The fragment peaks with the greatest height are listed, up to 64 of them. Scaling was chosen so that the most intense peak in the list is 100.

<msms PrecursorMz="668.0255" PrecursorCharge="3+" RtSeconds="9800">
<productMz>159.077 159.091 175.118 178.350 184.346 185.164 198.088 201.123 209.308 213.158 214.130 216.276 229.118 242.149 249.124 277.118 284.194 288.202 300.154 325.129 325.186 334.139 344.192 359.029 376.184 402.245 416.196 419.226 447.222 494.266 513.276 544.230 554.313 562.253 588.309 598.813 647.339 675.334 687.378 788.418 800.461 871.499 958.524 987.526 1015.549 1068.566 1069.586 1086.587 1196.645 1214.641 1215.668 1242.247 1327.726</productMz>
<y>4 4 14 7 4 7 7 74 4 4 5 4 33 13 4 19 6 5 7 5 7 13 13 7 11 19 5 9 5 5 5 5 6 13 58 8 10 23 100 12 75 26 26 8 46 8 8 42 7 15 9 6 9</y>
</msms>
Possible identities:
  DLFEGILQAGSAIVE(+57.02)NLR (90%)
Modified residues: carbamidomethylation on E15; Share of listed intensity explained: 85%; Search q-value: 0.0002
Peak labels:
175.118	y1
288.202	y2
402.245	y3
588.309	y4
687.378	y5
344.192	y5++
800.461	y6
871.499	y7
958.524	y8
1015.549	y9
1086.587	y10
1214.641	y11
1327.726	y12
229.118	b2
376.184	b3
562.253	b5
675.334	b6
788.418	b7
1068.566	y10-H2O
1196.645	y11-H2O
201.123	a2
647.339	a6
159.077	int SA
185.164	int IV-CO
213.158	int IV
242.149	int LQ
249.124	int FE-CO
277.118	int FE
284.194	int GIL
300.154	int EGI
334.139	int FEG
447.222	int LFEG

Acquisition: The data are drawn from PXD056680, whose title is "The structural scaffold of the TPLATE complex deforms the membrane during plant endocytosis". The specimen is from Arabidopsis thaliana. Protease: trypsin.